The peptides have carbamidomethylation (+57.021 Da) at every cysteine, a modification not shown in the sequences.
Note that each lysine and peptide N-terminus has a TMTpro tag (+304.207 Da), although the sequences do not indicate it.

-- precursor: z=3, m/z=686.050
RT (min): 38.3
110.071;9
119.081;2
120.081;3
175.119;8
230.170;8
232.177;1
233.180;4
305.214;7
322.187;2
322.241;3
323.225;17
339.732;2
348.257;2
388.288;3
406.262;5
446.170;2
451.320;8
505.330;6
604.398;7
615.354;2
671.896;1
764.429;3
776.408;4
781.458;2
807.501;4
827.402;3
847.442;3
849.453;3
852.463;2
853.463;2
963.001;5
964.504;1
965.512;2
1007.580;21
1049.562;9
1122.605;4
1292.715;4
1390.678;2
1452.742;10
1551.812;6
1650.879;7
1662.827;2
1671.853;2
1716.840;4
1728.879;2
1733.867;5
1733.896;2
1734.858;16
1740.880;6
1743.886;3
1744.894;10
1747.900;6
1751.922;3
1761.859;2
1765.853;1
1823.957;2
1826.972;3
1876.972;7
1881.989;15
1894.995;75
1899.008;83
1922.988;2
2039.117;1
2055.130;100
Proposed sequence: TQFENPVEEAKR
Confidence: 0.90
Not ruled out: none found
Mods: only the fixed ones | Bonds covered: 4 of 11 | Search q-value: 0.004 | Order taken from the database: Q2-E8, A10-K11
Fragment assignments: y1 (175.12), cleaved tag (305.21), y11 (1650.88), b1 (406.26), y4 (807.50), imm. F (120.08), y3++ (339.73)

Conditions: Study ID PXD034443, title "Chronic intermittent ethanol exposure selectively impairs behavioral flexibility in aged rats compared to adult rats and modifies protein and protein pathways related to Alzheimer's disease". The specimen is from Rattus norvegicus. Recorded for this sample: material: hippocampus; time: young adult (8 weeks old at start); tmt mix: ethanol gavage and water gavage rats; fraction: 21. Digestion of the proteins employed trypsin. The instrument was Q Exactive HF.